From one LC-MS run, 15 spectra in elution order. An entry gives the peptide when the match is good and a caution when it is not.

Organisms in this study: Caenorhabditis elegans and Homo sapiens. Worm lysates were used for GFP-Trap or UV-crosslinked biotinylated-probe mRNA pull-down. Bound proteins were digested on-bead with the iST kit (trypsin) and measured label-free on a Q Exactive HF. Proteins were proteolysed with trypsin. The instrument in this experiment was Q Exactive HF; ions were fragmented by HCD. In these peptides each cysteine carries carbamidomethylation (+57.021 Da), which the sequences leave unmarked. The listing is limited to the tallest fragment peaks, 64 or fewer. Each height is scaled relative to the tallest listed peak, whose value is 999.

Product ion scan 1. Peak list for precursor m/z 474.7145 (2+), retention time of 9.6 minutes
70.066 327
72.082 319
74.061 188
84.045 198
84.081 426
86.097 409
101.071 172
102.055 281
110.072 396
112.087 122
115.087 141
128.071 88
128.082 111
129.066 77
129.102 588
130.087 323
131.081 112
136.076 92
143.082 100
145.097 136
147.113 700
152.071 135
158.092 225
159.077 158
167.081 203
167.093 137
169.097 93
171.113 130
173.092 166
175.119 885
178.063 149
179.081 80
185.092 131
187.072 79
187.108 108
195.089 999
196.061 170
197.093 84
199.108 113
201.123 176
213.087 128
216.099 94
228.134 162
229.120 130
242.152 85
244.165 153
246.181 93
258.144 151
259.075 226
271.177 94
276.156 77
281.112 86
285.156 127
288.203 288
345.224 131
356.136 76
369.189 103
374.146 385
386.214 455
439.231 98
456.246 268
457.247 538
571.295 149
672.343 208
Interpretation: EM[Oxidation]TNAPNR (probable)
Share of listed intensity explained: 29%
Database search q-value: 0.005
Peak annotations: 70.066 (P immonium), 74.061 (T immonium), 84.045 (E-H2O immonium), 102.055 (a1), 112.087 (R-NH3 immonium), 158.092 (y1-NH3), 175.119 (y1), 213.087 (b2-CH4SO), 259.075 (b2-H2O), 369.189 (y3-NH3), 386.214 (y3), 457.247 (y4), 571.295 (y5), 672.343 (y6)

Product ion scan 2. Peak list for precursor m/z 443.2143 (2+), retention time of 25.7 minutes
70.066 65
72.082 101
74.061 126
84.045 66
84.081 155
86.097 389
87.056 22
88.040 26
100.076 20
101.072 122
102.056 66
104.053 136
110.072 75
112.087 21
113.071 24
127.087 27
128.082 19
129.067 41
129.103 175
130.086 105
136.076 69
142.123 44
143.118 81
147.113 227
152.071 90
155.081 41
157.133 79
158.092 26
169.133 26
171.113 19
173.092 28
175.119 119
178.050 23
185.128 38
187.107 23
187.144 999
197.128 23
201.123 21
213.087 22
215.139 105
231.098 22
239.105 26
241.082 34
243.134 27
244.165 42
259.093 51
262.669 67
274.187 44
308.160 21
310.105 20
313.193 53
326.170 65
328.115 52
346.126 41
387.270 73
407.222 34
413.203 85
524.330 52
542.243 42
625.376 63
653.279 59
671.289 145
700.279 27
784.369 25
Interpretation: none found

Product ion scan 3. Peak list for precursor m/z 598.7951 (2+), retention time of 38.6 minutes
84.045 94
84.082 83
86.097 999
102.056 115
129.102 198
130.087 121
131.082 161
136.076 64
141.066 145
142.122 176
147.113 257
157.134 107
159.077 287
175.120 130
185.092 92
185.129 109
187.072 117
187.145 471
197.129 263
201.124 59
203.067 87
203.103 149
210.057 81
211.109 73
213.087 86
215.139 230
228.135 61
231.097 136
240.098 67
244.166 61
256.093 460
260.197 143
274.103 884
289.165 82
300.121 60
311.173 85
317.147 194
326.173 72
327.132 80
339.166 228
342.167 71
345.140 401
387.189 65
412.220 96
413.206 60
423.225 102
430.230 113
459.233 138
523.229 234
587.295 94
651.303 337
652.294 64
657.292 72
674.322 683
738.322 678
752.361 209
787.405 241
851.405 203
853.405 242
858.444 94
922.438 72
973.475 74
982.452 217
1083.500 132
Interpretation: unassigned

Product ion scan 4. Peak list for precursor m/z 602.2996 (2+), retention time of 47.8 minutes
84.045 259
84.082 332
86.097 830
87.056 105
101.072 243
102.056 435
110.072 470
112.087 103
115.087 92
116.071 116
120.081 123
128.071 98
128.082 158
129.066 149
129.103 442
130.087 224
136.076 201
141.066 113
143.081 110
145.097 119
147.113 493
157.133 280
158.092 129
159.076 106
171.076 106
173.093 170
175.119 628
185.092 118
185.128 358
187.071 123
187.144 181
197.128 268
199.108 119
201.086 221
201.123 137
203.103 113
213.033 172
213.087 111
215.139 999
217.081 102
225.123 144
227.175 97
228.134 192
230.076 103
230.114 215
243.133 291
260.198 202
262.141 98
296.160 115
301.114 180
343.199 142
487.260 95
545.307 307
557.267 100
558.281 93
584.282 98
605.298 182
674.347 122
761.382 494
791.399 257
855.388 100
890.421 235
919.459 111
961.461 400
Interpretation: not identified

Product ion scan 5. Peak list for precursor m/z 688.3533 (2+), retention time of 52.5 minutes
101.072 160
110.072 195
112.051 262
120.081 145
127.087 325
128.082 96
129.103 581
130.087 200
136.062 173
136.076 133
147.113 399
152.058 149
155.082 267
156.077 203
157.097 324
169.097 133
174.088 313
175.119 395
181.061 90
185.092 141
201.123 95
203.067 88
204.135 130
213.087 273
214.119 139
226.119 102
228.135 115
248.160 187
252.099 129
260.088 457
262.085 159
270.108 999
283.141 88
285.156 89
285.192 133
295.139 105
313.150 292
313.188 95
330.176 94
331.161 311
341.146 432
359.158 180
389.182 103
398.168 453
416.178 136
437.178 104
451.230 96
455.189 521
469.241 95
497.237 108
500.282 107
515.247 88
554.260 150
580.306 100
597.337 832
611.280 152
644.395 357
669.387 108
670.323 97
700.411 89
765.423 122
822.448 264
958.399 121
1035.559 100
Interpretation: GEPGGVGPIGPPGER (possible)
Peak annotations: 175.119 (y1), 313.150 (a4), 341.146 (b4), 398.168 (b5), 469.241 (a6), 497.237 (b6), 554.260 (b7), 822.448 (y8), 1035.559 (y11)

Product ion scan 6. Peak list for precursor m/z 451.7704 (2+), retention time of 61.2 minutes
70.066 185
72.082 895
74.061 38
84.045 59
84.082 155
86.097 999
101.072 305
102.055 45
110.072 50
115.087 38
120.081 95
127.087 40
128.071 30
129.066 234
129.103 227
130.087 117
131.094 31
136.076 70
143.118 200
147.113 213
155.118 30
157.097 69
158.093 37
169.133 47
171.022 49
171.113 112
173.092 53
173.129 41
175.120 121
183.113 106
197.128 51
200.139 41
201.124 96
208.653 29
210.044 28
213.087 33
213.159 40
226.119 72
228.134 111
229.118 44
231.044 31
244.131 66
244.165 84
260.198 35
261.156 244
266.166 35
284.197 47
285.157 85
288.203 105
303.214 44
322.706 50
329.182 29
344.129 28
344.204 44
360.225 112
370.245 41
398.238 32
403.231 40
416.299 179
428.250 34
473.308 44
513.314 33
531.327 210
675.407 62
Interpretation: no confident match

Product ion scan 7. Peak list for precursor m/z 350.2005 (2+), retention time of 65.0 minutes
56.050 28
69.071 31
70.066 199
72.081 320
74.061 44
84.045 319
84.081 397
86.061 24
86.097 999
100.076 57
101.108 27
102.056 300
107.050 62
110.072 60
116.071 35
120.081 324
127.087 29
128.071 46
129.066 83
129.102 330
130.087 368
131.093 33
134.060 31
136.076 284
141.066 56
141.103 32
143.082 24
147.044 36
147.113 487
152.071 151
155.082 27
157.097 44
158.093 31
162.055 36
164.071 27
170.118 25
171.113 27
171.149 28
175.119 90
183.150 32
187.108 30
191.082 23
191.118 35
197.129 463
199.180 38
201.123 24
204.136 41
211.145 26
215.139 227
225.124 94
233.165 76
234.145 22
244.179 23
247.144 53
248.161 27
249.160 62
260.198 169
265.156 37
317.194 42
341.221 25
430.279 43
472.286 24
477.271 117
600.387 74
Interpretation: no reliable match

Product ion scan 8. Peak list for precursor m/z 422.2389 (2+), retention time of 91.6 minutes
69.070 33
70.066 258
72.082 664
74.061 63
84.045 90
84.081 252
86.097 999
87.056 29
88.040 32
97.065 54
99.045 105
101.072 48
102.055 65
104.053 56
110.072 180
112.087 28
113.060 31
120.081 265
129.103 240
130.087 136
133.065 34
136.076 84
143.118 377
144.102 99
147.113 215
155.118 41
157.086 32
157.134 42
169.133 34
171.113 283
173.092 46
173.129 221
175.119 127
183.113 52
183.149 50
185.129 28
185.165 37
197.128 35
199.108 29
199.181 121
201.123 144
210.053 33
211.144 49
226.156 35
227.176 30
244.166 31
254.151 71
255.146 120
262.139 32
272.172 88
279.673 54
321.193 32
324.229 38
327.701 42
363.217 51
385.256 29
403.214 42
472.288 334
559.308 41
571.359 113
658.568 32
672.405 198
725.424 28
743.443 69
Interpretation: unassigned
Some peaks fit a peptide that may have been co-isolated: VATVSLPR, charge 2, m/z 421.76; its peaks: 171.113 (b2), 175.119 (y1), 272.172 (y2), 385.256 (y3), 472.288 (y4), 571.359 (y5), 672.405 (y6), 743.443 (y7)

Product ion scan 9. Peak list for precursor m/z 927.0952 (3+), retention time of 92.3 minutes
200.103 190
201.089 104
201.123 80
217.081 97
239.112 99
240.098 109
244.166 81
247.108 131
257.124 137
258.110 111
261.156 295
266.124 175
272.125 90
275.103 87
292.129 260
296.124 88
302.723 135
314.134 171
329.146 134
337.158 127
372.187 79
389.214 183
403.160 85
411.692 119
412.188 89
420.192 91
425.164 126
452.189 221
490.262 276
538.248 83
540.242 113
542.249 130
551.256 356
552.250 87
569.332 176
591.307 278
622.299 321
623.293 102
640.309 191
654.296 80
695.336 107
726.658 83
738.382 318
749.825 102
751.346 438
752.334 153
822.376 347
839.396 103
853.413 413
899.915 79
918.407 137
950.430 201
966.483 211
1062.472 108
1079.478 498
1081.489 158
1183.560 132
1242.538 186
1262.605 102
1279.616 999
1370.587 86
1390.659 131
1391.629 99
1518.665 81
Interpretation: unknown

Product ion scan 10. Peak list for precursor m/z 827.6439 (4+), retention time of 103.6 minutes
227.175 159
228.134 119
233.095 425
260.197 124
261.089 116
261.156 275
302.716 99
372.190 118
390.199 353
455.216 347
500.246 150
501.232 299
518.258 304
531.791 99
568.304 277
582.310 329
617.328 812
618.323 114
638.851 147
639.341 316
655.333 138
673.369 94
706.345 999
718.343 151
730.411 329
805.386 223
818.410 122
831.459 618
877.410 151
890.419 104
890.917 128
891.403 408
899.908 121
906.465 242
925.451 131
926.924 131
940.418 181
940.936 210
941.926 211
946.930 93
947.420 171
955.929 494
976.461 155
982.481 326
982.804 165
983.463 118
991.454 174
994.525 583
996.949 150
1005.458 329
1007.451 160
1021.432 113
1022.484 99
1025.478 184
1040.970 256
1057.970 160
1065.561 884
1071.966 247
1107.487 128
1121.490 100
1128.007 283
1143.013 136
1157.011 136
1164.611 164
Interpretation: no reliable match

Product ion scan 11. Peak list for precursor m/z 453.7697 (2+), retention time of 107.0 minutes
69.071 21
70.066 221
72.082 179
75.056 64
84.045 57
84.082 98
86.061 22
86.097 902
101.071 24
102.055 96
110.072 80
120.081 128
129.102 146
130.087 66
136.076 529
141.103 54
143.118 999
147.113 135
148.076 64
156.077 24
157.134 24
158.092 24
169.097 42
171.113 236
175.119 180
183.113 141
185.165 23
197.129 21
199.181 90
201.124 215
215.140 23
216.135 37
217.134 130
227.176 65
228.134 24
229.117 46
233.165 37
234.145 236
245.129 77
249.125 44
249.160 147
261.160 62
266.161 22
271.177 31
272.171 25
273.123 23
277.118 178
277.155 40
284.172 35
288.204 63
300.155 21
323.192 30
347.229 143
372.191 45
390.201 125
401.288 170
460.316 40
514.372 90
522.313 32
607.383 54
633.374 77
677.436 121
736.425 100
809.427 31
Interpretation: GIEFIISK (probable)
Share of listed intensity explained: 61%
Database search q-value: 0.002
Peak annotations: 84.045 (E-H2O immonium), 84.082 (K-NH3 immonium), 86.097 (L/I immonium), 102.055 (E immonium), 120.081 (F immonium), 129.102 (y1-H2O), 130.087 (y1-NH3), 143.118 (a2), 147.113 (y1), 171.113 (b2), 183.113 (internal IS-H2O), 199.181 (internal II-CO), 201.124 (internal IS), 216.135 (y2-H2O), 227.176 (internal II), 233.165 (internal FI-CO), 234.145 (y2), 249.125 (internal EF-CO), 261.160 (internal FI), 277.118 (internal EF), 300.155 (b3), 347.229 (y3), 372.191 (internal IEF-H2O), 390.201 (internal IEF), 460.316 (y4), 607.383 (y5), 736.425 (y6)

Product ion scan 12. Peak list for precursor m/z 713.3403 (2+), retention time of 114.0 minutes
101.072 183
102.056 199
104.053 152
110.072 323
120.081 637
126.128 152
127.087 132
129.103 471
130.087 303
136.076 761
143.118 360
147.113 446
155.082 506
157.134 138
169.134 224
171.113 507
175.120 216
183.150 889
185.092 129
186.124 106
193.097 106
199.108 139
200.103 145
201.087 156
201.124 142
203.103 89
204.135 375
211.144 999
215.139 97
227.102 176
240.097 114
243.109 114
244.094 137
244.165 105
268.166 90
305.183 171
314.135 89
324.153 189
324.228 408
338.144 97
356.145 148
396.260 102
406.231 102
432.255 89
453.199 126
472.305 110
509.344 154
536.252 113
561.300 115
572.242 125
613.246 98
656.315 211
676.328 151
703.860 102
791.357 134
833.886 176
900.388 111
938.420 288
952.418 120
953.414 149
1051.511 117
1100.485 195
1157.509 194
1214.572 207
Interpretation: no reliable match
Some peaks fit a peptide that may have been co-isolated: VALPTHAESYNPPEEYIFDDEERK, charge 4, m/z 713.09; its peaks: 147.113 (y1), 171.113 (b2), 432.255 (y3), 561.300 (y4), 676.328 (y5), 791.357 (y6), 938.420 (y7), 1051.511 (y8), 1214.572 (y9)

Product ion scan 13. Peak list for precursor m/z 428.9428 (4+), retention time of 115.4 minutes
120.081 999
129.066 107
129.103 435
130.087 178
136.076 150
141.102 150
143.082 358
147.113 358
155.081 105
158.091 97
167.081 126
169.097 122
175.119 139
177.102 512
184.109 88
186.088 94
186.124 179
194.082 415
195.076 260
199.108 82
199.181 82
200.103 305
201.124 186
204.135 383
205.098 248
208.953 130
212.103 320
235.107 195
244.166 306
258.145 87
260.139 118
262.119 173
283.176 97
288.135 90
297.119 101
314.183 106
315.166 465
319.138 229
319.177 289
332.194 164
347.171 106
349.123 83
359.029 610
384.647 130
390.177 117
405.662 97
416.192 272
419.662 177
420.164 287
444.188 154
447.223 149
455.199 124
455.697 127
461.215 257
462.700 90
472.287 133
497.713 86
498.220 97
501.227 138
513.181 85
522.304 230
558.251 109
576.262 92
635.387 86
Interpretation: unidentified

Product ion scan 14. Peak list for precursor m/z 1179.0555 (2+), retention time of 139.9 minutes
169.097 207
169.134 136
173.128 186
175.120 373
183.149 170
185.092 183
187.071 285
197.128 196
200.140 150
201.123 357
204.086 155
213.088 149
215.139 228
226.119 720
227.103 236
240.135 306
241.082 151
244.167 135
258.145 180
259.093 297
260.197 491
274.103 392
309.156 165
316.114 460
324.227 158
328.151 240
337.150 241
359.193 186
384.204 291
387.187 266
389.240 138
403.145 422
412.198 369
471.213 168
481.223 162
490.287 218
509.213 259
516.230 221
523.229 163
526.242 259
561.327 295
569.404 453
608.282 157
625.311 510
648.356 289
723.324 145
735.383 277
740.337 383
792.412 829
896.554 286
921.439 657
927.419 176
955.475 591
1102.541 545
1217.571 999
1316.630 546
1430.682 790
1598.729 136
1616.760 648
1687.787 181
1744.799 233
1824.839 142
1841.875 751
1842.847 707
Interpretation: none found

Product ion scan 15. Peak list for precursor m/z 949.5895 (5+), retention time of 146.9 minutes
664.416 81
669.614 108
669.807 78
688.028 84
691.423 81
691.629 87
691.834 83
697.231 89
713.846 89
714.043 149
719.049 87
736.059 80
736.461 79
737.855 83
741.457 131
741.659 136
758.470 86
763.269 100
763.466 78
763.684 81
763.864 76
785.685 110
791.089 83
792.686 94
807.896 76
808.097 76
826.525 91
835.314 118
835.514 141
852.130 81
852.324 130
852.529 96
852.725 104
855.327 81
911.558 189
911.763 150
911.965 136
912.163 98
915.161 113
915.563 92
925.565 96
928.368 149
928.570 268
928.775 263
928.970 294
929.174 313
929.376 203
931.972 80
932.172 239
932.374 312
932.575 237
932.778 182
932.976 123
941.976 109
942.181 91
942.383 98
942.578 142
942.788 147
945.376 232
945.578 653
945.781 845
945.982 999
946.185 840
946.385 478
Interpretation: no confident match